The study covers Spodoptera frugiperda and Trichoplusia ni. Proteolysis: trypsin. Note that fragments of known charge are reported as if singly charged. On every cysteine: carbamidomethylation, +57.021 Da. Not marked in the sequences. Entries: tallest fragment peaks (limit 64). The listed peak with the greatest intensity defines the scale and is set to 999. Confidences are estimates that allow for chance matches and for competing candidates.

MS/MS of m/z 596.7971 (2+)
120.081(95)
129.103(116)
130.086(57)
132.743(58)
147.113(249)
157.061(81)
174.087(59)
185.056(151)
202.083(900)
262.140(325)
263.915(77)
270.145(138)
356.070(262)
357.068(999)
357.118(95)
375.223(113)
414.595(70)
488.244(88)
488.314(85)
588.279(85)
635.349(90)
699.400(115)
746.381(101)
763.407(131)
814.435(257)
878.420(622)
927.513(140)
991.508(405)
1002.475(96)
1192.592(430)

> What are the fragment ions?
y1 +K 147.11, y2 +D 262.14, y3 +L 375.22, y4 +L 488.31, y5 +M[Oxidation] 635.35, y6 +Q 763.41, y7 +D 878.42, y8 +L 991.51, b2 +SN 202.08, y1-H2O 129.10, y1-NH3 130.09, y6-CH4SO 699.40, y6-NH3 746.38, y7-CH4SO 814.44, y8-CH4SO 927.51, b2-NH3 185.06, a2 174.09, prec-NH3^2 588.28, prec 1192.59

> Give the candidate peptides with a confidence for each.
SNLDQM[Oxidation]LLDK, very strong

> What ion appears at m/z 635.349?
m/z 635.349 corresponds to y5, i.e. the last 5 residues (MLLDK), charge 1+.

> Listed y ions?
y1, y2, y3, y4, y5, y6, y7 and y8.

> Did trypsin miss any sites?
Missed cleavages: none.